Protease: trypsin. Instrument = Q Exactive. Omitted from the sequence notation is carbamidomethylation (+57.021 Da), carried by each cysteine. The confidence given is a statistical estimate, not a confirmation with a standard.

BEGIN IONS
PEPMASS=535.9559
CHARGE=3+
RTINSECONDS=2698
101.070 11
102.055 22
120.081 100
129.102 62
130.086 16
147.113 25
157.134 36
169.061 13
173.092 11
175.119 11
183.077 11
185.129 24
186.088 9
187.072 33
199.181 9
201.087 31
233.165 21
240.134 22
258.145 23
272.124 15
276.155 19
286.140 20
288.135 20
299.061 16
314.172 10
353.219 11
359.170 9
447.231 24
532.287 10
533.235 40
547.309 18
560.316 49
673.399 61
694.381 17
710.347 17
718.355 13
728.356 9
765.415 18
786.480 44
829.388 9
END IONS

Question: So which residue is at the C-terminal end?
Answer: The residue is lysine (K).

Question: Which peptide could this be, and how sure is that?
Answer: EAQKEAAIAFSAIEK (0.99)

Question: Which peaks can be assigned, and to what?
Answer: 120.081 Imm-F, 129.102 y1-H2O, 201.087 b2, 147.113 y1, 258.145 y2-H2O, 102.055 a1, 276.155 y2, 547.309 y5, 765.415 y7, 694.381 y6, 710.347 b7-H2O, 130.086 y1-NH3, 272.124 internal EAA, 101.070 Imm-Q, 173.092 a2, 183.077 b2-H2O, 314.172 internal AIE, 728.356 b7
Apparently also in the isolation window: EGVILINTGR, charge 2, m/z 536.31; its peaks: 175.119 y1, 187.072 b2, 286.140 b3, 447.231 y4, 560.316 y5, 673.399 y6, 786.480 y7